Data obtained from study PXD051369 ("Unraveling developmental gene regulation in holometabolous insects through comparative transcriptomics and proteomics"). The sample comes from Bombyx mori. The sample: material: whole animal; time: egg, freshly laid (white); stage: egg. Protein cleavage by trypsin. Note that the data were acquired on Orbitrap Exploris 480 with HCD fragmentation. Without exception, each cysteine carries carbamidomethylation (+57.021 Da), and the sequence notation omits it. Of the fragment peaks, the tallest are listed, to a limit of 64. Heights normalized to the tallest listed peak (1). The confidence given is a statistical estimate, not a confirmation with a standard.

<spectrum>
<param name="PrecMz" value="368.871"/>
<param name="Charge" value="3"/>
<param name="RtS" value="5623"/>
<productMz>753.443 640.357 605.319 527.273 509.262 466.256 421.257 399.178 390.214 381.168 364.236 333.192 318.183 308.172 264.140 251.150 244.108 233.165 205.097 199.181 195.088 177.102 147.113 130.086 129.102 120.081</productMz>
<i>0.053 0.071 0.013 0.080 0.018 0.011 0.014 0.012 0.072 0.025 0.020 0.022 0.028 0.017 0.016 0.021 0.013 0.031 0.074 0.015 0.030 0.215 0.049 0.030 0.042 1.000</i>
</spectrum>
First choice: FGFLLHGWK [0.99]
Molecular formula: C57H77N13O10
Backbone bonds with an ion: 7 of 8
Precursor neutral mass: 1103.591 Da
Residues the ladder does not order: F1-G2
Fragment matches:
- 120.08: immonium F
- 129.10: y1-H2O
- 130.09: y1-NH3
- 147.11: y1
- 177.10: a2
- 195.09: internal HG
- 205.10: b2
- 244.11: internal GW
- 251.15: internal LH
- 264.14: y4++
- 308.17: internal LHG
- 318.18: internal GFL
- 333.19: y2
- 364.24: internal LLH
- 381.17: internal HGW
- 390.21: y3
- 421.26: internal LLHG
- 509.26: y4-H2O
- 527.27: y4
- 640.36: y5
- 753.44: y6